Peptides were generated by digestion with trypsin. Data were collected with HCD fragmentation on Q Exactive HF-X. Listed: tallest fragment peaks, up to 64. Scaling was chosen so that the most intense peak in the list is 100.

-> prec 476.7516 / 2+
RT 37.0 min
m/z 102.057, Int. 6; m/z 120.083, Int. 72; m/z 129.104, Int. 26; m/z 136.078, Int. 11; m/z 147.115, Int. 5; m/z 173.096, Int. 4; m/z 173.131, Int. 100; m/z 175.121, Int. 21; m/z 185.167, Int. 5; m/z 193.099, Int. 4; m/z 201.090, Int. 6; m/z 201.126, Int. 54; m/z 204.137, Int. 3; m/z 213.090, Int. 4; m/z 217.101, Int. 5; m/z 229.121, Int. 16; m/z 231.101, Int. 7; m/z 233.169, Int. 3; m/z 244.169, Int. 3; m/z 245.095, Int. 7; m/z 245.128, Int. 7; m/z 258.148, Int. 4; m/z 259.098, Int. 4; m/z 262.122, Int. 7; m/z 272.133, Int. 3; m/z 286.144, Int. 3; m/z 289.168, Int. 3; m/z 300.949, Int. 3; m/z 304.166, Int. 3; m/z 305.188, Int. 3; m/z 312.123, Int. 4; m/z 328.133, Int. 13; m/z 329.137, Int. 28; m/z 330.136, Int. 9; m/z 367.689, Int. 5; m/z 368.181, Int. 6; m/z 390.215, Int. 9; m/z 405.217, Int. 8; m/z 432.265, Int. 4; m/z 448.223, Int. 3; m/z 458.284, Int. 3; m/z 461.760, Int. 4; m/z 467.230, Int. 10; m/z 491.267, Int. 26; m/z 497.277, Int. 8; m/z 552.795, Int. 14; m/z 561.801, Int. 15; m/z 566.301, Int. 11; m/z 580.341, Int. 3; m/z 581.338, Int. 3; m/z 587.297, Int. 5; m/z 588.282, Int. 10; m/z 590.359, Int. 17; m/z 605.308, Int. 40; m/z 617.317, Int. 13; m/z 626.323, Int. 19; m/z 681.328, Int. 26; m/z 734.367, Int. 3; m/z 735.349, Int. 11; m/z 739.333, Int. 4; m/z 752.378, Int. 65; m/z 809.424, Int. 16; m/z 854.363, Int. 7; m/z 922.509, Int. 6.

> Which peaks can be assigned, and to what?
y1 175.121, y2 289.168, y3 390.215, y4 491.267, y5 605.308, y6 752.378, b2 201.126, y5-H2O 587.297, y5-NH3 588.282, y6-H2O 734.367, y6-NH3 735.349, y6-H2O++ 367.689, y6-NH3++ 368.181, a2 173.131, internal-FN 262.122, immonium F 120.083

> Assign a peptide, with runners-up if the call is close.
SLFNTTNR (99%)

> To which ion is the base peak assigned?
The ion at m/z 173.131 is a2, corresponding to the first 2 residues (SL), charge 1+, minus CO.

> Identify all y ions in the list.
y1, y2, y3, y4, y5 and y6.

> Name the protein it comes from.
Phosphoketolase family protein (KII88_08430, A0AB35G1H8, Leuconostoc gelidum), residues 448 to 455; number of other genes with the same peptide: 1.